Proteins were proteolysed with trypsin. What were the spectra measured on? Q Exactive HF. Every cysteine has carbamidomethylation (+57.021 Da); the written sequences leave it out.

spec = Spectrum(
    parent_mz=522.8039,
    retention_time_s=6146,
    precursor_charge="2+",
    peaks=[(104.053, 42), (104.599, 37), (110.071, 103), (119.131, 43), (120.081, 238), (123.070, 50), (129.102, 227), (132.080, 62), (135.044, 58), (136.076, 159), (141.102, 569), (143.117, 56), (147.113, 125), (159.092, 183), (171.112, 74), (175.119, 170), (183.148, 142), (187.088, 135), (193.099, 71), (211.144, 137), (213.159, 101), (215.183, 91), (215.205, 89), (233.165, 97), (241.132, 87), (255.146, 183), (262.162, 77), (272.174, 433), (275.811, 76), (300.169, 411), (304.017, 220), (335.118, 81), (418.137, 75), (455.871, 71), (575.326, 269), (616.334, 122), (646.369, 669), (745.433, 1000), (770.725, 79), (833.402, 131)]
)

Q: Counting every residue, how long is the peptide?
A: Its length is 9 residues.

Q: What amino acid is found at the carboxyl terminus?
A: Arginine (R)

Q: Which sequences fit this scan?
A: IWVAGFVPR
ID confidence: 0.99

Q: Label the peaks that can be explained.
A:
* 745.43 = y7
* 646.37 = y6
* 272.17 = y2
* 300.17 = b2
* 575.33 = y5
* 120.08 = immonium F
* 159.09 = immonium W
* 255.15 = y2-17
* 175.12 = y1
* 171.11 = int VA
* 143.12 = int VA-28